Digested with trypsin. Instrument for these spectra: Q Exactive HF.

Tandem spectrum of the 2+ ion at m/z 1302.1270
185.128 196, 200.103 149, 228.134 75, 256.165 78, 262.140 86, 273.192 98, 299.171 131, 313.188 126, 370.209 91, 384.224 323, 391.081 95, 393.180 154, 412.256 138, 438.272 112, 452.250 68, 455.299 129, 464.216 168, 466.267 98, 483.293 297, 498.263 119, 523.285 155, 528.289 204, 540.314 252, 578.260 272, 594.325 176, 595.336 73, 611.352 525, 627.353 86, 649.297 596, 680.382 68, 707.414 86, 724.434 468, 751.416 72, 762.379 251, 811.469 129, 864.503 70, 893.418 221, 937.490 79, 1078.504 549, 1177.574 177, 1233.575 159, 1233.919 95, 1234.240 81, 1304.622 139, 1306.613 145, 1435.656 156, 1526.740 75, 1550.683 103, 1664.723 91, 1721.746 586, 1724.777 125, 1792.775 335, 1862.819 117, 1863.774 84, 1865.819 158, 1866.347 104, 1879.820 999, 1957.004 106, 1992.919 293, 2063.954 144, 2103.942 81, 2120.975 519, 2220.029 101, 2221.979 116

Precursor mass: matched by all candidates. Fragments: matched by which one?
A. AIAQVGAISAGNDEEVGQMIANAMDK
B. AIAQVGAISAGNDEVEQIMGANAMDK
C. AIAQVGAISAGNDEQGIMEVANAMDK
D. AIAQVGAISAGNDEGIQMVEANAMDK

Candidate A. The b and y ion matches total 28 for A, 25 for B, 24 for C and 24 for D.

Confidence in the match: 0.99
Annotated peaks: [(262.140, "y2"), (393.180, "y3"), (464.216, "y4"), (578.260, "y5"), (649.297, "y6"), (762.379, "y7"), (893.418, "y8"), (1078.504, "y10"), (1177.574, "y11"), (1306.613, "y12"), (1435.656, "y13"), (1550.683, "y14"), (1664.723, "y15"), (1721.746, "y16"), (1792.775, "y17"), (1879.820, "y18"), (1992.919, "y19"), (2063.954, "y20"), (2120.975, "y21"), (2220.029, "y22"), (185.128, "b2"), (256.165, "b3"), (384.224, "b4"), (483.293, "b5"), (540.314, "b6"), (611.352, "b7"), (724.434, "b8"), (811.469, "b9"), (2103.942, "y21-NH3"), (466.267, "b5-NH3"), (523.285, "b6-NH3"), (594.325, "b7-NH3"), (707.414, "b8-NH3"), (864.503, "b10-H2O"), (455.299, "a5"), (200.103, "int(AQ)"), (228.134, "int(QV)"), (299.171, "int(AQV)"), (313.188, "int(IAQ)"), (370.209, "int(IANA)"), (412.256, "int(IAQV)")]